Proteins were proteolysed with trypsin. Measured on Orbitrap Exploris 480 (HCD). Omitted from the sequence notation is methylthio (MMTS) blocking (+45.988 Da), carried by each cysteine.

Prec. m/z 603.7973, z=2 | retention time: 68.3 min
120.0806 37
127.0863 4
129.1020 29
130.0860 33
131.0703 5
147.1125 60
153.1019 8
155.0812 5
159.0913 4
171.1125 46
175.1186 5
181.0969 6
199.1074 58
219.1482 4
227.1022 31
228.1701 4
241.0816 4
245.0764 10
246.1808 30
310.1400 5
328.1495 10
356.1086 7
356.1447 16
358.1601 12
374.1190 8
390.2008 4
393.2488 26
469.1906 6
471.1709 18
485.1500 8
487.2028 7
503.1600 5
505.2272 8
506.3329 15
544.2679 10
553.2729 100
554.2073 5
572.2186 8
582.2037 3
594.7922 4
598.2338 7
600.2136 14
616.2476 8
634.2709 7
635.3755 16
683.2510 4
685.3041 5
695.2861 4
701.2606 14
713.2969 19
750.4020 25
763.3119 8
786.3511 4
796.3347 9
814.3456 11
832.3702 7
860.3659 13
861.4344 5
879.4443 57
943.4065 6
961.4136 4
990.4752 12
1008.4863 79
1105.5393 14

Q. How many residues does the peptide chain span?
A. Number of residues: 10.

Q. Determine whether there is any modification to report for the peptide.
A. No modifications to list.

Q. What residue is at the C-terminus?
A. K = lysine.

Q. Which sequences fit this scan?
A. TPEEDELFVK
Confidence in the match: 99%
Alternative assignments: none

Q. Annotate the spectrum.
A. y1 at 147.1125; y2 at 246.1808; y3 at 393.2488; y4 at 506.3329; y5 at 635.3755; y6 at 750.4020; y7 at 879.4443; y8 at 1008.4863; y9 at 1105.5393; y9 2+ at 553.2729; b2 at 199.1074; b3 at 328.1495; b5 at 572.2186; b6 at 701.2606; b7 at 814.3456; b8 at 961.4136; y1-H2O at 129.1020; y1-NH3 at 130.0860; y2-H2O at 228.1701; y7-H2O at 861.4344; y8-H2O at 990.4752; y9-H2O 2+ at 544.2679; b2-H2O at 181.0969; b3-H2O at 310.1400; b5-H2O at 554.2073; b6-H2O at 683.2510; b7-H2O at 796.3347; b8-H2O at 943.4065; a2 at 171.1125; a7 at 786.3511; precursor-H2O 2+ at 594.7922; int PE at 227.1022; int ED at 245.0764; int EED-H2O at 356.1086; int PEE at 356.1447; int DEL at 358.1601; int EED at 374.1190; int ELF at 390.2008; int PEED at 471.1709; int EDEL at 487.2028; int EEDE at 503.1600; int DELF at 505.2272; int PEEDE at 600.2136; int PEEDEL at 713.2969; imm F at 120.0806

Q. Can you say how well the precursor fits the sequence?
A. The m/z should be 603.7981 in theory, so the error is -1.3 ppm.

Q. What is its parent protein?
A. IST1-like protein (AXG93_2528s1700, A0A176WPP9), residues 784 to 793 (not unique: other genes encoding it, 1).

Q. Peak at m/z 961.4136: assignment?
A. m/z 961.4136 is due to b8, that is, the first 8 residues (TPEEDELF), charge 1+.